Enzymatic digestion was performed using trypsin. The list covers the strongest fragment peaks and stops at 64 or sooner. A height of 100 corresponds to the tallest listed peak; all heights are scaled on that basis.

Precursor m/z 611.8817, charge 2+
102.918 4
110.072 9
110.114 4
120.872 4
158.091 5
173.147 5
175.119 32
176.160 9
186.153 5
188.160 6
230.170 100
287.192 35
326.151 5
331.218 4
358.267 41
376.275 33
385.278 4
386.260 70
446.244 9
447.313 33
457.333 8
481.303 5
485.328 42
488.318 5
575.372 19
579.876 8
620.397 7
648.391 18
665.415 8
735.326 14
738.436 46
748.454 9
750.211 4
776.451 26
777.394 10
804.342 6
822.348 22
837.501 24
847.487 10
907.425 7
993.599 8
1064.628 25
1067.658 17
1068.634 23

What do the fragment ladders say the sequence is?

Charge 2+ and m/z 611.8817 put the neutral mass of the precursor at 1221.749 Da.

y ions in order from the C-terminus, measured from water plus a proton (19.018):
y1 376.275: +357.257 = K(+229.16)
y2 447.313: +71.038 = A
y3 575.372: +128.059 = Q
y4 738.436: +163.064 = Y
y5 837.501: +99.065 = V
Taking the last y ion from MH+ leaves 385.26 = a gap (could be R, or G + V, after taking off the terminal +229.16, in either order)

b series, reading in from the N-terminus, initial value a proton (1.007):
b1 287.192: +286.185 = G with the terminal +229.16
b2 386.260: +99.068 = V
b3 485.328: +99.068 = V
b4 648.391: +163.063 = Y
b5 776.451: +128.060 = Q
b6 847.487: +71.036 = A
How far from the last b ion to MH+ minus water? 357.26 = K(+229.16)

Sequence matched: [TMT6plex]-GVVYQAK[TMT6plex] (theoretical mass 1221.749 Da).

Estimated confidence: 99%
Ions assigned: 230.170 (tag ion); 287.192 (b1); 358.267 (a2); 376.275 (y1); 386.260 (b2); 447.313 (y2); 457.333 (a3); 485.328 (b3); 575.372 (y3); 620.397 (a4); 648.391 (b4); 738.436 (y4); 748.454 (a5); 776.451 (b5); 837.501 (y5); 847.487 (b6)